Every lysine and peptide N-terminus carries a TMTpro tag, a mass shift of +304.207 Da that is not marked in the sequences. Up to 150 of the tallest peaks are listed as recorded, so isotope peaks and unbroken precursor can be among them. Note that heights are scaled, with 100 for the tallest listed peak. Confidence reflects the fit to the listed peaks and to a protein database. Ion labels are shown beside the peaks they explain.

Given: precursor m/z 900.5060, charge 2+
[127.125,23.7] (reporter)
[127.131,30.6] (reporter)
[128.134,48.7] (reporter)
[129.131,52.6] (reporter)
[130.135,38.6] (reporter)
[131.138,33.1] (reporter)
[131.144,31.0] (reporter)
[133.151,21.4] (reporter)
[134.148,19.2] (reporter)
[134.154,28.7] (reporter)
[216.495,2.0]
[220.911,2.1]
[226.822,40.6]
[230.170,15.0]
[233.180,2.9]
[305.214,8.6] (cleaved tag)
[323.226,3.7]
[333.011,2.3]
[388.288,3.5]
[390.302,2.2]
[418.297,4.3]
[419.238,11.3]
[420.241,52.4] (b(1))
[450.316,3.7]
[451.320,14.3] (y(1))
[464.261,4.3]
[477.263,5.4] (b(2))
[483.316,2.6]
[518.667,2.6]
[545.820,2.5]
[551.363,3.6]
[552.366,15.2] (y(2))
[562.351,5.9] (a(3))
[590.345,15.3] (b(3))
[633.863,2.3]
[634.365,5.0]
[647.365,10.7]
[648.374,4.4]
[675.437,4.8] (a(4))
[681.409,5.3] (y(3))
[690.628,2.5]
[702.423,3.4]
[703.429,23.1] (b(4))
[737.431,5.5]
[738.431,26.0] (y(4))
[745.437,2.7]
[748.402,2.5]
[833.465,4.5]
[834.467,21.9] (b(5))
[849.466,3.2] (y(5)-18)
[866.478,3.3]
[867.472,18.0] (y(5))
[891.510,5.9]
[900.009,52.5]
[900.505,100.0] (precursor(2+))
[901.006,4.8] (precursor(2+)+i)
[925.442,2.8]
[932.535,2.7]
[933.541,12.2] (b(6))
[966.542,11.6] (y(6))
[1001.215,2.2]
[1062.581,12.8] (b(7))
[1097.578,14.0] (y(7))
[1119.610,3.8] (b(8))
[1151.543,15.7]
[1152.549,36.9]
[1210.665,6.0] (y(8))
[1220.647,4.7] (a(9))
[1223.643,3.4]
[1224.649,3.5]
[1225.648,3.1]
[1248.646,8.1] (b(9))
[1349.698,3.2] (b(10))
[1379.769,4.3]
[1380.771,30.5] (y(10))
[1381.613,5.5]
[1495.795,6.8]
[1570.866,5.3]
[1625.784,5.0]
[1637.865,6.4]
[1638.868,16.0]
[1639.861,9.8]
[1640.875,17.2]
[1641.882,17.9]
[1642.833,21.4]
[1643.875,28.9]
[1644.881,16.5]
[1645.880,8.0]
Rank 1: N(deam)GLLMVEGETK
Probability correct: 0.99
Lower-ranked matches: none
Calculated monoisotopic mass: 1798.9996 Da | Error: -1.2 ppm | Share of listed intensity explained: 63% | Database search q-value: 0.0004 | Observed mass: 1798.997 Da

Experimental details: The protease used was trypsin. Instrument | Orbitrap Fusion Lumos.